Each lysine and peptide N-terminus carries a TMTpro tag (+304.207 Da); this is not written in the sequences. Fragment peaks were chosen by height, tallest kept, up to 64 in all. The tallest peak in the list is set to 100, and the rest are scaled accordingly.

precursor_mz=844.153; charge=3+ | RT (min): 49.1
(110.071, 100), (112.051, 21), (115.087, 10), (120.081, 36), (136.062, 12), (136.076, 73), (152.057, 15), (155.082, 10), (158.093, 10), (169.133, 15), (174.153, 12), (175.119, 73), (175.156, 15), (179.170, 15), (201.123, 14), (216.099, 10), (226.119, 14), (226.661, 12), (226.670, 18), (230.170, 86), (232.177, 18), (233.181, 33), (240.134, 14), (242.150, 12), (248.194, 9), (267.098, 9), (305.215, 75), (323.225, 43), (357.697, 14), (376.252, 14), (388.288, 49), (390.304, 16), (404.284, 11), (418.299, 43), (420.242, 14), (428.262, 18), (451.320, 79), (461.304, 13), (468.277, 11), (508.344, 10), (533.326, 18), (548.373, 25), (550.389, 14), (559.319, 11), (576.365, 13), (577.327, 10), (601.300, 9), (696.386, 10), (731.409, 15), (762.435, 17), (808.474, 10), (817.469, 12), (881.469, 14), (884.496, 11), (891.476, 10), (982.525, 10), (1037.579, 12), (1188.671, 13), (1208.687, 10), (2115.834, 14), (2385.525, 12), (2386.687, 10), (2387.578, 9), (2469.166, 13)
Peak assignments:
ion	m/z
y1	451.32
y2	550.39
y4	808.47
y7	1037.58
b1	418.30
b3	576.37
b5	762.44
b6	891.48
b11-18^2	817.47
b14-17^2	982.53
a1	390.30
a3	548.37
cleaved tag	305.22
Match: LSAADEKAVSAAEEVK
Conf.: 99%
Modifications: only the fixed ones; Chemical formula: C92[13C]21H191N21[15N]6O36; Theoretical neutral mass: 2529.4472 Da; Bonds covered: 8 of 15; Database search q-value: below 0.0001; From protein: Transport and Golgi organization protein 1 homolog (MIA3, Q5JRA6); Location: 1552-1567; Organism: Homo sapiens; Observed mass: 2529.437 Da; Order not fixed by the main ion series: S2-A3, A4-D5, K7-V9, S10-A12

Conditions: organism=Homo sapiens. Conditions of this sample: strain: LNCaP; material: nuclear lysate. Peptides were produced with trypsin as the protease. Mass spectrometer: Orbitrap Exploris 480. Fragmentation method: HCD.